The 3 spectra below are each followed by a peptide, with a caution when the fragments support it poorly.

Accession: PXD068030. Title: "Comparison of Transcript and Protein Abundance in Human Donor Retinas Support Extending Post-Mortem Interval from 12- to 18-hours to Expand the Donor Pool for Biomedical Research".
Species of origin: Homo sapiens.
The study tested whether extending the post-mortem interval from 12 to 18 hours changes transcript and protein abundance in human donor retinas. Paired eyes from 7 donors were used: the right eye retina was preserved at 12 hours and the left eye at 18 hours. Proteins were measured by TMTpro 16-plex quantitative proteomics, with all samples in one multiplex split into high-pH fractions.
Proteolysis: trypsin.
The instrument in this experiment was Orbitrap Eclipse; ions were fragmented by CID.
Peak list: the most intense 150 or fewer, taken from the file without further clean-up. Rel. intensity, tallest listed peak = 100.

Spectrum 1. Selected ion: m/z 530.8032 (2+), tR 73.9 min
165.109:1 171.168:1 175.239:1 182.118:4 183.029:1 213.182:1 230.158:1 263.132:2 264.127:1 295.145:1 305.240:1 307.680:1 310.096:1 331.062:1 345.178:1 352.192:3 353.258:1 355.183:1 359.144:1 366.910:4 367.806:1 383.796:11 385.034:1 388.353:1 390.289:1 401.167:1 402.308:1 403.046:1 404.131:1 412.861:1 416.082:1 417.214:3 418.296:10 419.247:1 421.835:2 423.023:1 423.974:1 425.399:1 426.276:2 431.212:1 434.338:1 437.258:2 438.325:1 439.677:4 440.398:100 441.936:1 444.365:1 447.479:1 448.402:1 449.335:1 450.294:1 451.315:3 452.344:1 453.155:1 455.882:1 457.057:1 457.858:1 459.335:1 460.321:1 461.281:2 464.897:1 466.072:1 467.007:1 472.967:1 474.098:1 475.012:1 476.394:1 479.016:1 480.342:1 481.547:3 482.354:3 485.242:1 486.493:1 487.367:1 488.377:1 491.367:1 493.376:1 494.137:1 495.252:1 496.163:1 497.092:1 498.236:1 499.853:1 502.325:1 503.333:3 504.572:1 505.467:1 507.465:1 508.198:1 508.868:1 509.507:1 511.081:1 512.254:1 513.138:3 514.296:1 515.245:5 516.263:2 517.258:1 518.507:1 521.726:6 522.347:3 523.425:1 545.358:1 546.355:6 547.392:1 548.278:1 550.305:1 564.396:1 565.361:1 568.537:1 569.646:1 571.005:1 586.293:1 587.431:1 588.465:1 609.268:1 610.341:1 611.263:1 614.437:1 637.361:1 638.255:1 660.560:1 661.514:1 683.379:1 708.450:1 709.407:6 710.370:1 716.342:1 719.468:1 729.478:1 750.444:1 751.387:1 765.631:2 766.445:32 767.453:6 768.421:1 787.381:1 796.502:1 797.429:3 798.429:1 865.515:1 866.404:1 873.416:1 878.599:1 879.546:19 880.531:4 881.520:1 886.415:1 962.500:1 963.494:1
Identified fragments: 352.19 [y3]; 515.25 [y4]; 586.29 [y5]; 546.36 [b3]; 709.41 [b4]; 766.45 [b5]; 879.55 [b6]; 767.45 [b5+i]
Assignment: (+304.21)-GLAYGLY (near certain, 98%)
Mass error: -0.6 ppm | Bonds covered: 5 of 6 | Termini: one end was not made by the enzyme

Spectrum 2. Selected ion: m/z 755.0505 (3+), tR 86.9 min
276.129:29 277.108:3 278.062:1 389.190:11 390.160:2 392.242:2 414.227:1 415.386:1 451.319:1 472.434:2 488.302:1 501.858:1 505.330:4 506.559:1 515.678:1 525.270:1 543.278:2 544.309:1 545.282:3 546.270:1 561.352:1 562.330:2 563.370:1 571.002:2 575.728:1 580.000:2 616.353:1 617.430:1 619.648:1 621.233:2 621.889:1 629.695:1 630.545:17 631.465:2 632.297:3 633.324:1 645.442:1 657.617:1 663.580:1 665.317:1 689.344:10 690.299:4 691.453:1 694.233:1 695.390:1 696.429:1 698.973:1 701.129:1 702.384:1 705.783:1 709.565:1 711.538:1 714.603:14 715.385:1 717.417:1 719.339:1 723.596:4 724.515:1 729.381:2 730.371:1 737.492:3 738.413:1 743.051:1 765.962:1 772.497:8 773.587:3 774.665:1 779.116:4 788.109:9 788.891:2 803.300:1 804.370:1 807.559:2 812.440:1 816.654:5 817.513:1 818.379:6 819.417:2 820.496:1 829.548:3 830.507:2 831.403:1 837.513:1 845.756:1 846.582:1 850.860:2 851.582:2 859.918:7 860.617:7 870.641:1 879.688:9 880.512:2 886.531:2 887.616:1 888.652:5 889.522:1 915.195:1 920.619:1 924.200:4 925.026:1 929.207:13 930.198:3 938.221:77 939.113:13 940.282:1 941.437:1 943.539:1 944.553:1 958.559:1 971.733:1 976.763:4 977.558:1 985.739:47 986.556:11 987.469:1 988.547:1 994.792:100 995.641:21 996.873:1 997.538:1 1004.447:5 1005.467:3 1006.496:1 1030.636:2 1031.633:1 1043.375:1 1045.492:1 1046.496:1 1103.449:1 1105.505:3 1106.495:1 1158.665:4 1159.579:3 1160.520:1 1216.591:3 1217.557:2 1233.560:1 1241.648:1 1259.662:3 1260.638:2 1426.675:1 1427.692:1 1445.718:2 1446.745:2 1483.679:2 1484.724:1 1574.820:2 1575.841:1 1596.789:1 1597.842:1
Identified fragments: 389.19 [y3]; 545.28 [y5]; 632.30 [y6]; 689.34 [y7]; 818.38 [y8]; 1004.45 [y9]; 1105.51 [y10]; 1233.56 [y11]; 392.24 [b1]; 505.33 [b2]; 562.33 [b3]; 772.50 [b5]; 886.53 [b7]; 943.54 [b8]; 1158.67 [b10]; 1259.66 [b11]; 1445.72 [b12]; 1574.82 [b13]; 1241.65 [b11-18]; 944.55 [b8+i]; 1005.47 [y9+i]; 1106.50 [y10+i]; 1446.75 [b12+i]; 1575.84 [b13+i]
Assignment: (+304.21)-SLGPLGGGSQTWEGSGVLPC(+57.02) (very likely, 90%)
Mass error: +0.9 ppm | Bonds covered: 14 of 19 | Termini: one end was not made by the enzyme

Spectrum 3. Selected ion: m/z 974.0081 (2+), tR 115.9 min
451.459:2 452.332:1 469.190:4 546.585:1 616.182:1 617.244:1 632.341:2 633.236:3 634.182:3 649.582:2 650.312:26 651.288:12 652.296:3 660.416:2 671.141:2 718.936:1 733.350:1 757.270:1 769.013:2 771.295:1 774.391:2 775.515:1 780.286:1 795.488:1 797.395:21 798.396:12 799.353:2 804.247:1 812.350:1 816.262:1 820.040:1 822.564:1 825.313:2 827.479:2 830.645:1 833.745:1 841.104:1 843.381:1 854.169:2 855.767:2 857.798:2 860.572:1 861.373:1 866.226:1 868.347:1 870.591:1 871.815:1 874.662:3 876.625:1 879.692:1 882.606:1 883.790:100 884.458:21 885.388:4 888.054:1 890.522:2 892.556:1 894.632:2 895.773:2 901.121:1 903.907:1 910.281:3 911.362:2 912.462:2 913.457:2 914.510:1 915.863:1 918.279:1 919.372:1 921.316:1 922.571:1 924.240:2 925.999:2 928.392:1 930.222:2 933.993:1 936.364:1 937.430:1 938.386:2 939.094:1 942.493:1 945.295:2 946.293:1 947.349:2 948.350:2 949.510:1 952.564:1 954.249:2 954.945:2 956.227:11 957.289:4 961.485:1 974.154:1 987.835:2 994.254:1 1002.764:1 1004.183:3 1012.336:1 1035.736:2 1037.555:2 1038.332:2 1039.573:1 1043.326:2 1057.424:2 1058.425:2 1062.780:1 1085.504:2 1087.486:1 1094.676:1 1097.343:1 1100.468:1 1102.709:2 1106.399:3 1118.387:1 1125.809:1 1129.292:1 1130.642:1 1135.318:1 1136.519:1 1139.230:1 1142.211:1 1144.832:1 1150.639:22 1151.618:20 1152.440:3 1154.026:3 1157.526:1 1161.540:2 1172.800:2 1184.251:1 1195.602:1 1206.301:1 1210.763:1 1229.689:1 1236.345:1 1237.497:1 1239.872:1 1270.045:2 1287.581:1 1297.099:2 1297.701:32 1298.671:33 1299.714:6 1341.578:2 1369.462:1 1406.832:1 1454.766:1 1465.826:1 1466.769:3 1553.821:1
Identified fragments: 650.31 [y6]; 797.40 [y7]; 1287.58 [y11]; 660.42 [b3]; 1037.56 [b6]; 1150.64 [b7]; 1297.70 [b8]; 1465.83 [b10]; 798.40 [y7+i]
Assignment: (+304.21)-ELIDDFIFPASNVY (toss-up, 60%)